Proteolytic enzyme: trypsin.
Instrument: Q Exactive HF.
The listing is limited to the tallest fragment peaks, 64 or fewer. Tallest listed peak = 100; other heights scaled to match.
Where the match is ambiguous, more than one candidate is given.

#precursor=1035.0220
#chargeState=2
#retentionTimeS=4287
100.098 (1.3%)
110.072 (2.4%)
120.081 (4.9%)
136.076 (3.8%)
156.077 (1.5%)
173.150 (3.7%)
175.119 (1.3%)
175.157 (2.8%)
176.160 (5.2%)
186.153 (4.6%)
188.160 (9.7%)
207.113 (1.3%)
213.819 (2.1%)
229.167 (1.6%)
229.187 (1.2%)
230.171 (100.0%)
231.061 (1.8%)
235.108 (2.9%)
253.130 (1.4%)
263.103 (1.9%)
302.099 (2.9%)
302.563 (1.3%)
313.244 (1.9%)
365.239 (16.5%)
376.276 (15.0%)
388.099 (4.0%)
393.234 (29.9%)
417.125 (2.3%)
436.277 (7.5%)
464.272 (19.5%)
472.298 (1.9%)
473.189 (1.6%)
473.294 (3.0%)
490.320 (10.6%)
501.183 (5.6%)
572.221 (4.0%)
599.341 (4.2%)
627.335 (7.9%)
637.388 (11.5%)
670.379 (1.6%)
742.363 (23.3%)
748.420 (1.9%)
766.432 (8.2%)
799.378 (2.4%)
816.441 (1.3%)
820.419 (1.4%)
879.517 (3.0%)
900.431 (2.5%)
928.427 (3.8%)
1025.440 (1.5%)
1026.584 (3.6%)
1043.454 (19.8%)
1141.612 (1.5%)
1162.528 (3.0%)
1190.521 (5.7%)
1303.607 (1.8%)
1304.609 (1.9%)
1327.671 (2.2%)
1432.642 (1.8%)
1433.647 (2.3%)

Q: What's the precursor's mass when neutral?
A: Mass (neutral) 2068.029 Da, computed as (m/z − 1.00728) × 2.

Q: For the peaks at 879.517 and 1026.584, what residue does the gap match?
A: Delta = 147.067; match: phenylalanine (F) (residue mass 147.068).

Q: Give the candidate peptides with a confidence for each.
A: [+229.1629]-YAYDGEDFIEFNK[+229.1629] - 99%

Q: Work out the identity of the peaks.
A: 376.276 y1, 490.320 y2, 637.388 y3, 766.432 y4, 879.517 y5, 1026.584 y6, 1141.612 y7, 1327.671 y9, 393.234 b1, 464.272 b2, 627.335 b3, 742.363 b4, 799.378 b5, 928.427 b6, 1043.454 b7, 1190.521 b8, 1303.607 b9, 1432.642 b10, 473.294 y2-NH3, 748.420 y4-H2O, 1025.440 b7-H2O, 365.239 a1, 436.277 a2, 599.341 a3, 900.431 a6, 1162.528 a8, 207.113 internal AY-CO, 235.108 internal AY, 263.103 internal DF, 302.099 internal DGE, 417.125 internal DGED, 120.081 immonium F, 136.076 immonium Y, 230.171 cleaved tag, 1304.609 b9 M+1, 1433.647 b10 M+1

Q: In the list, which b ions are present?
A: b1, b2, b3, b4, b5, b6, b7, b8, b9 and b10.

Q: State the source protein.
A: Zinc-alpha-2-glycoprotein (Azgp1, Q64726), residues 132 to 144.

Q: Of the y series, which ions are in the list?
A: y1, y2, y3, y4, y5, y6, y7 and y9.